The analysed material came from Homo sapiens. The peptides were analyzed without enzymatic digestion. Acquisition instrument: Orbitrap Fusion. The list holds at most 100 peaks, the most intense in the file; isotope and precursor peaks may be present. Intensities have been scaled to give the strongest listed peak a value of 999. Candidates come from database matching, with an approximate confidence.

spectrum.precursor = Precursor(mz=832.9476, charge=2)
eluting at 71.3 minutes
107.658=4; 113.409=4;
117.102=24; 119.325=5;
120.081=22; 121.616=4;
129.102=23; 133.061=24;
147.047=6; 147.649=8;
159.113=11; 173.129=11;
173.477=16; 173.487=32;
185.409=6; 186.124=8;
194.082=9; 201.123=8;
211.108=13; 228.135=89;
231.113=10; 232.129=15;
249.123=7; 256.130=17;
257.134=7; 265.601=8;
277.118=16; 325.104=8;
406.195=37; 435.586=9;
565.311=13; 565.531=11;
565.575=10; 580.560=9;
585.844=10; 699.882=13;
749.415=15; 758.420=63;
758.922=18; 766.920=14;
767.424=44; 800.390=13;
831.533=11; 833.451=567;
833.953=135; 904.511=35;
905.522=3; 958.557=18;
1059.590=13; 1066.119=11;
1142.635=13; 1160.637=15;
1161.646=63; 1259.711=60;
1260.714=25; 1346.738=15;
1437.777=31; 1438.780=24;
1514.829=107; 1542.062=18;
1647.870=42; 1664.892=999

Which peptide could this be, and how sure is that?
VQFEGSLGKLTVSSVN
Posterior probability: 99%

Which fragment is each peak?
[(120.081, "imm F"), (133.061, "y1+"), (211.108, "b2-NH3+"), (228.135, "b2+"), (232.129, "y2+"), (406.195, "y4+"), (758.420, "b15-NH3++"), (758.922, "b15-NH3++ M+1"), (766.920, "b15++"), (800.390, "b8-H2O+"), (904.511, "y9+"), (905.522, "y9+ M+1"), (1059.590, "b10+"), (1142.635, "b11-H2O+"), (1160.637, "b11+"), (1161.646, "y12+"), (1259.711, "b12+"), (1260.714, "b12+ M+1"), (1346.738, "b13+"), (1437.777, "y14+"), (1438.780, "y14+ M+1"), (1514.829, "b15-H2O+"), (1664.892, "precursor+")]

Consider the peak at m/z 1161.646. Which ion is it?
m/z 1161.646, ion y12+, the last 12 residues (GSLGKLTVSSVN), charge 1+.